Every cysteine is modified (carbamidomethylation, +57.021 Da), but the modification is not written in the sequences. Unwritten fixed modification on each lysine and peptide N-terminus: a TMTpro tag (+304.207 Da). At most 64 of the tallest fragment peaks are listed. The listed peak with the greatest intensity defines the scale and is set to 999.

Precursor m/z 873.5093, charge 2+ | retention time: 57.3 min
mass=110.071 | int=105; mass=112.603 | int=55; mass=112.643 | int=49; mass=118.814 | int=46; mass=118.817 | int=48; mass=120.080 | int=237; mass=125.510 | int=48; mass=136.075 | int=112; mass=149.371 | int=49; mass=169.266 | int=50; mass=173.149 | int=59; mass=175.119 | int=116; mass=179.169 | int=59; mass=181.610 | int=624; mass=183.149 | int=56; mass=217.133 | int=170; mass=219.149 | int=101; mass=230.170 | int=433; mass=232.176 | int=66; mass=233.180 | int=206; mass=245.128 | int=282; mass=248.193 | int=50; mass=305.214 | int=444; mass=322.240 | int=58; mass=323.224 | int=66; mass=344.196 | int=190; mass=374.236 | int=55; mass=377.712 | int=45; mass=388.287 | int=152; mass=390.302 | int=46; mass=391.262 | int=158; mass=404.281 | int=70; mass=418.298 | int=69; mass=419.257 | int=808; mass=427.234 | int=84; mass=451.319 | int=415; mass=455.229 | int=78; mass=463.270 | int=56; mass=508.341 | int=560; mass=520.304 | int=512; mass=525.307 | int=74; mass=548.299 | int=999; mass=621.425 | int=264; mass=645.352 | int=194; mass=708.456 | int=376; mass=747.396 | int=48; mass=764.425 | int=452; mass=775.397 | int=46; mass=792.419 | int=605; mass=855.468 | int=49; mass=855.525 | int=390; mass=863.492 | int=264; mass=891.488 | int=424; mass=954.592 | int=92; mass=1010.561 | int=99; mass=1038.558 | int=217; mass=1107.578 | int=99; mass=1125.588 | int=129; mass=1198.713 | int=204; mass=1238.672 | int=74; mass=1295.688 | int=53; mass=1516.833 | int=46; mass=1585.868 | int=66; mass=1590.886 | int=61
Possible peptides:
  NEPFVFSLGK | 99%
PTMs: only the fixed ones
Elemental formula: C70[13C]14H130N14[15N]4O21
Theoretical neutral mass: 1745.0009 Da
Cleavages seen: 9 of 9
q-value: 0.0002
From protein: Peptidyl-prolyl cis-trans isomerase FKBP5 (FKBP5, Q13451)
Taxon: Homo sapiens
Order taken from the database: none
What each peak is:
mz,ion
451.319,y1
508.341,y2
621.425,y3
708.456,y4
855.525,y5
954.592,y6
1198.713,y8
419.257,b1
548.299,b2
645.352,b3
792.419,b4
891.488,b5
1038.558,b6
1125.588,b7
1238.672,b8
1295.688,b9
775.397,b4-NH3
1107.578,b7-H2O
391.262,a1
520.304,a2
764.425,a4
863.492,a5
1010.561,a6
217.133,PF-CO internal
245.128,PF internal
344.196,PFV internal
120.080,imm(F)
305.214,cleaved tag

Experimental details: Taxon: Homo sapiens. Enzyme: trypsin. Spectra were recorded on Orbitrap Eclipse using HCD fragmentation.